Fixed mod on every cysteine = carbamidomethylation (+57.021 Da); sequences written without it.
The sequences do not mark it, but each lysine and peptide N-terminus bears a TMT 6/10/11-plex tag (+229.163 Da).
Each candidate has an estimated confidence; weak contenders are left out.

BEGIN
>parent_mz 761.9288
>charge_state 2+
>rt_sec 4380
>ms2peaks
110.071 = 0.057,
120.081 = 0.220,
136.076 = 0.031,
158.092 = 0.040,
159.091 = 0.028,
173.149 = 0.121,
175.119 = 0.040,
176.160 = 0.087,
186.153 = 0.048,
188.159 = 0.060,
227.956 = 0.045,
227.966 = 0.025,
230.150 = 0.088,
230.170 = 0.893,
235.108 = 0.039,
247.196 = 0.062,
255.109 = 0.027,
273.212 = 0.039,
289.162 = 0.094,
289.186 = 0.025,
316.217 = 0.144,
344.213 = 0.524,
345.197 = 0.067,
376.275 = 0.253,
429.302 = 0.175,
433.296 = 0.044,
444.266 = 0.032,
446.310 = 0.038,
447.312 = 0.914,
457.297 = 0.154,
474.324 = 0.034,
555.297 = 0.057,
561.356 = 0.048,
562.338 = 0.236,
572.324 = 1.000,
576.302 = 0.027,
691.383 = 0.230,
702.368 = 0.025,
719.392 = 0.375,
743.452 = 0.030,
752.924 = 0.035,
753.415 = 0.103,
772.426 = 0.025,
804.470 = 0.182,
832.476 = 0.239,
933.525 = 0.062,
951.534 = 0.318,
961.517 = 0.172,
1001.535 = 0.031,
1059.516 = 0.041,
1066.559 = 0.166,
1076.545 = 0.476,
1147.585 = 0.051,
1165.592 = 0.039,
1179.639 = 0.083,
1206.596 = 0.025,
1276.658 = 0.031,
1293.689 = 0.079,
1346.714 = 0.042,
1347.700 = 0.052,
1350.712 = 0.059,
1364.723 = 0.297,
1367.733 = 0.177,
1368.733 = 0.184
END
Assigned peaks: immonium F = 120.081 | whole tag = 230.170 | a1 = 316.217 | b1 = 344.213 | y1 = 376.275 | a2 = 429.302 | y2 = 447.312 | b2 = 457.297 | b3-NH3 = 555.297 | y3 = 562.338 | b3 = 572.324 | y4 = 691.383 | b4-NH3 = 702.368 | b4 = 719.392 | prec-H2O++ = 752.924 | prec-NH3++ = 753.415 | y5 = 804.470 | b5 = 832.476 | y6-H2O = 933.525 | y6 = 951.534 | b6 = 961.517 | b7-NH3 = 1059.516 | y7 = 1066.559 | b7 = 1076.545 | b8 = 1147.585 | y8 = 1179.639
Candidate sequences:
  NLDFLEDAK, firm
Modified residues: only the fixed ones
Molecular formula: C63[13C]8H113N13[15N]2O21
Calculated mass: 1521.8445 Da
Precursor mass error: -0.9 ppm
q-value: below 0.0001
Organism: Drosophila melanogaster

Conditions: Source species: Drosophila melanogaster. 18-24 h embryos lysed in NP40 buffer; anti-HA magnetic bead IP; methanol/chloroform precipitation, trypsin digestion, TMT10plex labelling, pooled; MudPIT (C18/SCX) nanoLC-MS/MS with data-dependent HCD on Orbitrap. Sample details: material: embryos; time: 18-24 h after egg laying; extract: anti-HA immunoprecipitation; mixed conditions: BRWD3-HA IP and Oregon-R control IP, 3 replicates each. Digestion protease: trypsin. MS2 spectra: HCD, acquired on Orbitrap Fusion.